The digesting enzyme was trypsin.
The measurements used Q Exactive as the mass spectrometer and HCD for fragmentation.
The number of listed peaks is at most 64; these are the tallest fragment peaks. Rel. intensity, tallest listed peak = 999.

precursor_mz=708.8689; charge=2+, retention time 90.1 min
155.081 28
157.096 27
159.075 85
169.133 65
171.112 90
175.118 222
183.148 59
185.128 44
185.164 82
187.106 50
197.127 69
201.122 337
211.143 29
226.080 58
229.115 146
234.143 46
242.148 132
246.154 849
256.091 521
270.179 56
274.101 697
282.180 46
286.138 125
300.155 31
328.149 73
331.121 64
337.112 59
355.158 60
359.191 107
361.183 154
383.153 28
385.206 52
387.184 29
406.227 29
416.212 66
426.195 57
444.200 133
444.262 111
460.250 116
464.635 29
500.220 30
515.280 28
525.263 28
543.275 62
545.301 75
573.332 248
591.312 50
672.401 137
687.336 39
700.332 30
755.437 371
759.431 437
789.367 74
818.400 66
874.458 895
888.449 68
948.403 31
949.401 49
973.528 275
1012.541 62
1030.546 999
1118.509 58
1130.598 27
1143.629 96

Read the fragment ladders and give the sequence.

Neutral precursor mass: 1415.723 Da, from m/z 708.8689 at charge 2+.

y ladder, read from the C-terminal end, beginning with water plus a proton (19.018):
y1 175.118: +156.100 = R
y2 246.154: +71.036 = A
y3 361.183: +115.029 = D
y4 460.250: +99.067 = V
y5 573.332: +113.082 = L/I
y6 672.401: +99.069 = V
y7 759.431: +87.030 = S
y8 874.458: +115.027 = D
y9 973.528: +99.070 = V
y10 1030.546: +57.018 = G
y11 1143.629: +113.083 = L/I
Whole peptide (MH+) minus the last y ion: 273.10 = a gap (could be C(+57.02) + L/I, or S + W, in either order)

b fragments, read from the N-terminus, starting with one proton (1.007):
b2 159.075: +158.068 = a gap (could be A + S, or G + T, in either order)
b3 274.101: +115.026 = D
b4 387.184: +113.083 = L/I
b ion 543.275: +156.091 = a gap (could be R, or G + V, in either order)

The steps fix [158.068 Da]DLGVDSVLVDAR, where a mass stands for residues that they leave open. L = Leu or Ile.

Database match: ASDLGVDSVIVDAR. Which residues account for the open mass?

158.068 = AS (calculated 158.069)
Its calculated mass is 1415.726 Da, and the precursor gives 1415.723.

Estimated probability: 99%
What each peak is: 175.118 -> y1 | 246.154 -> y2 | 361.183 -> y3 | 460.250 -> y4 | 573.332 -> y5 | 672.401 -> y6 | 759.431 -> y7 | 874.458 -> y8 | 973.528 -> y9 | 1030.546 -> y10 | 1143.629 -> y11 | 159.075 -> b2 | 274.101 -> b3 | 387.184 -> b4 | 543.275 -> b6 | 1012.541 -> y10-H2O | 256.091 -> b3-H2O | 426.195 -> b5-H2O | 525.263 -> b6-H2O | 359.191 -> a4 | 515.280 -> a6 | 157.096 -> internal GV | 171.112 -> internal LG | 187.106 -> internal SV | 201.122 -> internal DL-CO | 229.115 -> internal DL | 270.179 -> internal LGV | 286.138 -> internal DLG | 385.206 -> internal DLGV